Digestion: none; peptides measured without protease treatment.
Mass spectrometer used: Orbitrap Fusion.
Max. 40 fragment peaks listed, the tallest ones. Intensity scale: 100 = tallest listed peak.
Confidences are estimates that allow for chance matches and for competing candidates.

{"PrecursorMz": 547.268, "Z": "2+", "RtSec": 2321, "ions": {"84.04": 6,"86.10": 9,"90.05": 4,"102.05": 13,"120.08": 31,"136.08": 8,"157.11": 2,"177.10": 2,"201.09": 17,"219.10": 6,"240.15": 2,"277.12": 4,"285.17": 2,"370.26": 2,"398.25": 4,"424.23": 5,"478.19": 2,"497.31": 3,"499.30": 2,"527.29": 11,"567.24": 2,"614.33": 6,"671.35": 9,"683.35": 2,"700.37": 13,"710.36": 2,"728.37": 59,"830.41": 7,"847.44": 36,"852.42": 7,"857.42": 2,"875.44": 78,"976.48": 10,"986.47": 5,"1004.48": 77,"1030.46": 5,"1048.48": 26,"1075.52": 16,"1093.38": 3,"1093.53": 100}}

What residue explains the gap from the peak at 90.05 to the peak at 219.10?
The separation is 129.05, consistent with glutamate (E) at residue mass 129.04.

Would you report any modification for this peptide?
None.

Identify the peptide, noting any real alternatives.
RQLESGGFEA, probability 99%

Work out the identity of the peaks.
1093.53 is p, 875.44 is b8, 1004.48 is b9, 728.37 is b7, 847.44 is a8, 120.08 is Imm-F, 201.09 is y2-H2O, 102.05 is Imm-E, 700.37 is a7, 527.29 is b4, 976.48 is a9, 671.35 is b6, 86.10 is Imm-L/I, 219.10 is y2, 614.33 is b5, 986.47 is b9-H2O, 90.05 is y1, 277.12 is int(FE), 398.25 is b3, 857.42 is b8-H2O, 567.24 is y6, 710.36 is b7-H2O, 370.26 is a3, 499.30 is a4, 285.17 is b2

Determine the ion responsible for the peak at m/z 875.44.
The ion b8 gives the peak at m/z 875.44; it corresponds to the first 8 residues (RQLESGGF), charge 1+.

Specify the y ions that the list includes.
y1, y2 and y6.

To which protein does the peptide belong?
Exocyst complex component 8 (EXOC8, Q8IYI6), residues 15 to 24.